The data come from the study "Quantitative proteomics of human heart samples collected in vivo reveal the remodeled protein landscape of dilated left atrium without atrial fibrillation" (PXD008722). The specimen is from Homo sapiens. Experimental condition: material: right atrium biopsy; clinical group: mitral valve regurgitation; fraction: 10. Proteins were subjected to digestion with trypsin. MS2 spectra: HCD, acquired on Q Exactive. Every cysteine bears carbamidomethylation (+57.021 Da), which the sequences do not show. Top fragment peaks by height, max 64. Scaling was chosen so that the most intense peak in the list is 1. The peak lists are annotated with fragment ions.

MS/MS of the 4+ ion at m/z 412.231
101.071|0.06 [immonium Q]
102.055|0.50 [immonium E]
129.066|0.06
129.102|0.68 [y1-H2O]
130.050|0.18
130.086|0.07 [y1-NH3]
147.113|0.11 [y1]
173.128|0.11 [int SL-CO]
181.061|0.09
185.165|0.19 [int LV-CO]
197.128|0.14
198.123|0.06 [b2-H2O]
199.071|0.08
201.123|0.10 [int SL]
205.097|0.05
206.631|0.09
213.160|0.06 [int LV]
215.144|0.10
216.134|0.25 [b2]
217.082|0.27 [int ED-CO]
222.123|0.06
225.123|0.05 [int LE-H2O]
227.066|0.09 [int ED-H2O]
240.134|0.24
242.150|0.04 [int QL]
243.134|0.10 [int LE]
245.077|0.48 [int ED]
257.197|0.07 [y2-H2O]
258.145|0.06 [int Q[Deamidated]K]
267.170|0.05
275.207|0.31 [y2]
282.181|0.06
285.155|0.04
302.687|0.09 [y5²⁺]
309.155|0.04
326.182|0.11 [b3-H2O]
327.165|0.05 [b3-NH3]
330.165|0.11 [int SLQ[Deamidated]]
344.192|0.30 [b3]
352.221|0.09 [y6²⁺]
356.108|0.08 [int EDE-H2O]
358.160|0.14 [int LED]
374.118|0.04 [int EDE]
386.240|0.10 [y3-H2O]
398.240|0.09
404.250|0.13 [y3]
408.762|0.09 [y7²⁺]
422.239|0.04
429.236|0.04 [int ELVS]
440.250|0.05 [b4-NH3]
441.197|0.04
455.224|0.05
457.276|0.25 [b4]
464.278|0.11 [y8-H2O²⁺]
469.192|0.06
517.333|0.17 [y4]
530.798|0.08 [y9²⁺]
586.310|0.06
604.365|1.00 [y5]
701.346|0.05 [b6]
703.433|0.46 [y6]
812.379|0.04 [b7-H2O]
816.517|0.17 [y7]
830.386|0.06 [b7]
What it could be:
* SKQLEDELVSLQ[Deamidated]KK - 0.99
PTMs: deamidation on Q12
Theoretical neutral mass: 1644.8934 Da
Share of listed intensity explained: 82%
Bond coverage: 12 of 13
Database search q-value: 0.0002
From protein: Tropomyosin alpha-1 chain (TPM1, P09493)
Location: 36-49
Protein's organism: Homo sapiens
Precursor neutral mass: 1644.895 Da
Residues whose order the peaks leave open: S1-K2